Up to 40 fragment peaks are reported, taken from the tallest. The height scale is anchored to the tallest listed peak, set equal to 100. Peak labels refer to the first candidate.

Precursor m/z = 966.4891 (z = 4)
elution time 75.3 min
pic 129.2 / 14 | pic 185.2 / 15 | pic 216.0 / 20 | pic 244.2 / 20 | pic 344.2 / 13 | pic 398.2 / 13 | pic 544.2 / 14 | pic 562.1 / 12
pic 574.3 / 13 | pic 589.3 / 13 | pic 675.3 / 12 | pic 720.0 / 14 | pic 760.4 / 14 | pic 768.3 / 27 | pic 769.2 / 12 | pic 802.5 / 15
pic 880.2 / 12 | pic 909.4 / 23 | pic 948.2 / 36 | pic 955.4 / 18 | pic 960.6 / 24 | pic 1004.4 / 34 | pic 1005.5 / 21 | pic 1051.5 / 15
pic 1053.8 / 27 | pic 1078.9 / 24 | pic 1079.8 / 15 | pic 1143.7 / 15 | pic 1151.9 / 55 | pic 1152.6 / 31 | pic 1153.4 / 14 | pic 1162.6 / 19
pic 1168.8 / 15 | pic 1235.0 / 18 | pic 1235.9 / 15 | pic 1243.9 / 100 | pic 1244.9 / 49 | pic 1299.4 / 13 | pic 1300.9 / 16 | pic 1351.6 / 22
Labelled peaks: 129.2 (y1-H2O), 216.0 (b2), 344.2 (b3), 398.2 (b4-NH3), 544.2 (b5-H2O), 562.1 (b5), 574.3 (y5), 675.3 (b6), 768.3 (y22^3+), 1004.4 (y19^2+), 1053.8 (y20^2+), 1151.9 (y22^2+), 1162.6 (b10), 1235.0 (y24-H2O^2+), 1243.9 (y24^2+ or y11), 1351.6 (y26^2+)
Ranked matches:
* SQQAFLQNNMSQPSPVVLSGAALHNFSAVQHQDLAK (highly likely)
Modified residues: none; Mass error: +1.4 ppm; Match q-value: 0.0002; Protein match: BAT2 N-terminal domain-containing protein (XELAEV_18025442mg, A0A974HLV1); Residues: 2353-2388; Order not shown by the fragments: S1-Q2, A4-F5, Q7-M10, S11-S14, P15-V16, L18-H31, Q32-K36

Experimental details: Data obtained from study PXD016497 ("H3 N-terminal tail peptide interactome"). In terms of species, the sample is from Xenopus laevis. Conditions of this sample: material: egg extract; extract: biotinylated H3.3 N-terminal tail peptide pull-down, streptavidin beads. The proteins had been digested by trypsin. Spectra were acquired by HCD fragmentation; the instrument was Orbitrap Fusion. Fragment tolerance: 0.5 m/z.